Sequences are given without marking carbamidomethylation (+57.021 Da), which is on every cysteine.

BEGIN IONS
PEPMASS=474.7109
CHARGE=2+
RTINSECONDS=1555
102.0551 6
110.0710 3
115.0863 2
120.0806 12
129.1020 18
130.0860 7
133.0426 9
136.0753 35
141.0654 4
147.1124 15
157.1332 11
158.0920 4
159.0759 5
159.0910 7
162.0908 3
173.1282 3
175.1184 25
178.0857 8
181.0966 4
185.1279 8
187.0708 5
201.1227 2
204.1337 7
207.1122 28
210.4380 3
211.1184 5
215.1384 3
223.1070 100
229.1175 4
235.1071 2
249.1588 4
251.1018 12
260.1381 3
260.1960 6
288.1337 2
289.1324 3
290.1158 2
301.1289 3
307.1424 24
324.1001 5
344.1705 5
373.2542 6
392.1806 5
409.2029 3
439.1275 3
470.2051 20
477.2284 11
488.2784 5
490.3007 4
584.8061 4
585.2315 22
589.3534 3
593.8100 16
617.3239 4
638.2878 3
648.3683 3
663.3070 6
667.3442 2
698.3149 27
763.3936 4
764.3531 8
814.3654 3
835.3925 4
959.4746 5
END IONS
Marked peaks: 129.10 [y1-H2O]; 130.09 [y1-NH3]; 133.04 [Imm-C(cam)]; 136.08 [Imm-Y]; 147.11 [y1]; 201.12 [ID-CO internal]; 223.11 [a2]; 229.12 [ID internal]; 251.10 [b2]; 289.13 [y2-H2O]; 290.12 [y2-NH3]; 307.14 [y2]; 324.10 [YC internal]; 392.18 [YID internal]; 439.13 [DYC internal]; 470.21 [y3]; 585.23 [y4]; 698.31 [y5]
Leading candidate: SYIDYCK (0.99)
PTMs: only the fixed ones | Error: +1.5 ppm | Explained intensity: 53% | Backbone bonds with an ion: 5 of 6 | Source protein: Multifunctional fusion protein (LOC116293545, A0A6P8HW32) | Location: 393-399 | Precursor neutral mass: 947.407 Da | Order taken from the database: S1-Y2

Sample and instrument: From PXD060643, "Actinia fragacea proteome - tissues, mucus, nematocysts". The analysed material came from Actinia fragacea. Conditions of this sample: material: nematocysts; extract: SDT buffer protein extract, trypsin digest. Digestion protease: trypsin. Mass spectrometer used: Q Exactive HF.